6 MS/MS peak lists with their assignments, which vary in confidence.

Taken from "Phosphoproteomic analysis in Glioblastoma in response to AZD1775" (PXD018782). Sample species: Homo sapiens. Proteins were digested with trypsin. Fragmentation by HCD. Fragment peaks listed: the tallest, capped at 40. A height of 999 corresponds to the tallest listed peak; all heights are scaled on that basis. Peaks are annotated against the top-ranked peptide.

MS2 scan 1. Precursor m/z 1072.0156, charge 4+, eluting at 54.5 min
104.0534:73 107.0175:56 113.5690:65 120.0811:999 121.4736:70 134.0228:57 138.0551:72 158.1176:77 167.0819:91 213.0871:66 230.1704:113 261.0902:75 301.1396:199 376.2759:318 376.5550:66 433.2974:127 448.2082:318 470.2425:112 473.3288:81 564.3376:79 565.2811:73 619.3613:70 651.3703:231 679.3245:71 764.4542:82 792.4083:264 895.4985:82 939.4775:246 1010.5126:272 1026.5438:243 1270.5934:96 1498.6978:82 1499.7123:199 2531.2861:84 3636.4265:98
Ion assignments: 376.28: y1+ +K(tmt) | 433.30: y2+ +G | 564.34: y3+ +M | 651.37: y4+ +S | 764.45: y5+ +L | 895.50: y6+ +M | 565.28: b3+ +(tmt)-GYD | 679.32: b4+ +N | 792.41: b5+ +L | 939.48: b6+ +F | 1010.51: b7+ +A | 1270.59: b9+ +ME | 1498.70: b11+ +ID | 213.09: internal DP | 261.09: internal ME | 104.05: immonium M | 120.08: immonium F | 230.17: tag ion | 1499.71: b11+ isotope
Sequence: (tmt)-GYDNLFAMEIDPSLGVAELPDEFFEEDNMLSMGK(tmt) selected as M+3
Conf.: likely
Also possible: (tmt)-GYDNLFAMEIDPSLGVAELPDEFFEEDN(deam)MLSMGK(tmt) selected as M+2 (unlikely)
Precursor neutral mass: 4284.033 Da (M+3 peak)

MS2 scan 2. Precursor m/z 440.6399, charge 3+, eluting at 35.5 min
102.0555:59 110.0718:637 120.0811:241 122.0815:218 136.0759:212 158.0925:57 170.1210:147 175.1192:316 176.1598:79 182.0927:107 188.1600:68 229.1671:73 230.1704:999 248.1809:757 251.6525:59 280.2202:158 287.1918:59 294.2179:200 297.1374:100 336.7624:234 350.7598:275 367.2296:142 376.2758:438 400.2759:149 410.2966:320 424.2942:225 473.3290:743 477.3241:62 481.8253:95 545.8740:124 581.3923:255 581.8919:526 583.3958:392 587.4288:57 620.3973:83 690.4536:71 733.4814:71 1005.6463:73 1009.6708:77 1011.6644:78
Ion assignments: none made
Sequence: unknown
Precursor neutral mass: 1318.898 Da

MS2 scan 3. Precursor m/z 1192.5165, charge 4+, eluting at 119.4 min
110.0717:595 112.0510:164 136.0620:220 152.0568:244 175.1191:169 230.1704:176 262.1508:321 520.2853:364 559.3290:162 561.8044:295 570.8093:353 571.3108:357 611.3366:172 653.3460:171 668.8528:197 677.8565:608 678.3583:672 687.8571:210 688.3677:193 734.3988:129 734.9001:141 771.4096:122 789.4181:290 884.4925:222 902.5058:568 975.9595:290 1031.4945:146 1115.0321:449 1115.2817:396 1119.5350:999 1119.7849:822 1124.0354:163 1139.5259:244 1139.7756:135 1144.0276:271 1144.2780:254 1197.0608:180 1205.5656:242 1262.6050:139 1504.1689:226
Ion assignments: 175.12: y1+ +R | 262.15: y2+ +S | 653.35: y9++ | 559.33: b3+ +(tmt)-SLE | 688.37: b4+ +E | 789.42: b5+ +T | 902.51: b6+ +L | 520.29: b7++ +H | 570.81: b8++ +T | 677.86: b10++ +VD | 734.40: b11++ +L | 687.86: y10-H3PO4++ | 1205.57: y19-H3PO4++ | 771.41: b5-H2O+ | 884.49: b6-H2O+ | 561.80: b8-H2O++ | 611.34: b9-H2O++ | 668.85: b10-H2O++ | 110.07: immonium H | 230.17: tag ion | 571.31: b8++ isotope | 678.36: b10++ isotope | 734.90: b11++ isotope
Sequence: (tmt)-SLEETLHTVDLS(ph)S(ph)DDDLPHDEEALEDS(ph)AEEK(tmt)VEESR
Conf.: possible
Also possible: (tmt)-SLEETLHT(ph)VDLSS(ph)DDDLPHDEEALEDS(ph)AEEK(tmt)VEESR (unlikely)
Precursor neutral mass: 4766.037 Da

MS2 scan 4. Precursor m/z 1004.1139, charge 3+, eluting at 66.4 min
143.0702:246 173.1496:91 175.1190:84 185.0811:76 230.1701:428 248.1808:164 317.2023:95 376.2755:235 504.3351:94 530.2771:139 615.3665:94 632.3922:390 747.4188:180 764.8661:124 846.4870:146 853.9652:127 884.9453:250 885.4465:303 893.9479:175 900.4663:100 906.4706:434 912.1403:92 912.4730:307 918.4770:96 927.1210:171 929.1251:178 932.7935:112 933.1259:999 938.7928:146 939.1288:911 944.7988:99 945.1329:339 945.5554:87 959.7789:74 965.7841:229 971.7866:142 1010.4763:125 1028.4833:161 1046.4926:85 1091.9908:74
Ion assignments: 376.28: y1+ +K(tmt) | 504.34: y2+ +Q | 632.39: y3+ +Q | 747.42: y4+ +D | 846.49: y5+ +V | 945.56: y6+ +V | 893.95: y12++ | 317.20: b1+ +(tmt)-S | 615.37: y3-NH3+ | 884.95: y12-H2O++ | 530.28: b4-H3PO4+ | 230.17: tag ion | 885.45: y12-H2O++ isotope
Sequence: (tmt)-SSGS(ph)GS(ph)SVADERVDY(ph)VVVDQQK(tmt)
Conf.: unlikely
Also possible: (tmt)-SSGS(ph)GSS(ph)VADERVDY(ph)VVVDQQK(tmt) (unlikely); (tmt)-SS(ph)GSGS(ph)SVADERVDY(ph)VVVDQQK(tmt) (unlikely); (tmt)-SS(ph)GSGSS(ph)VADERVDY(ph)VVVDQQK(tmt) (unlikely)
Precursor neutral mass: 3009.320 Da

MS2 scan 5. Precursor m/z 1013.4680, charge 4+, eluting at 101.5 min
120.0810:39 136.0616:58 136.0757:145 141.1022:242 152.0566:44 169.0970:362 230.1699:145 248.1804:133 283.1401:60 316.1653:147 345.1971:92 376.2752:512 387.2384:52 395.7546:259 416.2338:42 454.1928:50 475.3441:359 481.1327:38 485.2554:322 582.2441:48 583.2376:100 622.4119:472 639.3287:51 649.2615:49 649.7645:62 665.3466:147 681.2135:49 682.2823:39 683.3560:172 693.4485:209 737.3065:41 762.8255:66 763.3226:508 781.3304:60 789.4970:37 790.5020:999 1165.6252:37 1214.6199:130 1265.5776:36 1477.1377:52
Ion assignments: 376.28: y1+ +K(tmt) | 475.34: y2+ +V | 622.41: y3+ +F | 693.45: y4+ +A | 790.50: y5+ +P | 395.75: y5++ | 345.20: b1+ +(tmt)-D | 416.23: b2+ +A | 583.24: b3+ +S(ph) | 781.33: b5+ +PT | 387.24: y5-NH3++ | 485.26: b3-H3PO4+ | 683.36: b5-H3PO4+ | 763.32: b5-H2O+ | 141.10: internal PA-CO | 169.10: internal PA | 283.14: internal PAN | 316.17: internal PAF | 481.13: internal PS(ph)TD | 681.21: internal PS(ph)TDAE | 120.08: immonium F | 136.08: immonium Y | 230.17: tag ion
Sequence: (tmt)-DAS(ph)PTPS(ph)TDAEYPANGSGADRIY(ph)DLNIPAFVK(tmt)
Conf.: unlikely
Also possible: (tmt)-DAS(ph)PTPS(ph)TDAEY(ph)PANGSGADRIYDLNIPAFVK(tmt) (unlikely); (tmt)-DAS(ph)PTPS(ph)TDAEYPANGS(ph)GADRIYDLNIPAFVK(tmt) (unlikely); (tmt)-DAS(ph)PTPST(ph)DAEYPANGSGADRIY(ph)DLNIPAFVK(tmt) (unlikely)
Precursor neutral mass: 4049.843 Da

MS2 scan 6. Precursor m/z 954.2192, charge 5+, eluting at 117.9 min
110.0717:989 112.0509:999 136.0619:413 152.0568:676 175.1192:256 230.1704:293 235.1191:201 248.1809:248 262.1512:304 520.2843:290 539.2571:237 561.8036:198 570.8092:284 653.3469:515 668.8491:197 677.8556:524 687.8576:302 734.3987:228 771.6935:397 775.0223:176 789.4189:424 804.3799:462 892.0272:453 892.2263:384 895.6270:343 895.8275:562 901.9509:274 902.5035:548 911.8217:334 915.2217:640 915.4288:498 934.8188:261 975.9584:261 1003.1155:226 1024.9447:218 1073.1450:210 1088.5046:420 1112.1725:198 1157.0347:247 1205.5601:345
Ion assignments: 175.12: y1+ +R | 262.15: y2+ +S | 653.35: y9++ | 915.43: y13++ | 789.42: b5+ | 902.50: b6+ +L | 520.28: b7++ +H | 570.81: b8++ +T | 677.86: b10++ +VD | 734.40: b11++ +L | 687.86: y10-H3PO4++ | 901.95: y14-H3PO4++ | 1088.50: y17-H3PO4++ | 1157.03: y18-H3PO4++ | 1205.56: y19-H3PO4++ | 561.80: b8-H2O++ | 668.85: b10-H2O++ | 1024.94: b16-H3PO4++ | 235.12: internal PH | 110.07: immonium H | 230.17: tag ion
Sequence: (tmt)-SLEETLHTVDLS(ph)S(ph)DDDLPHDEEALEDS(ph)AEEK(tmt)VEESR
Conf.: likely
Also possible: (tmt)-SLEETLHT(ph)VDLSS(ph)DDDLPHDEEALEDS(ph)AEEK(tmt)VEESR (unlikely); (tmt)-SLEETLHTVDLS(ph)S(ph)DDDLPHDEEALEDSAEEK(tmt)VEES(ph)R (unlikely)
Precursor neutral mass: 4766.060 Da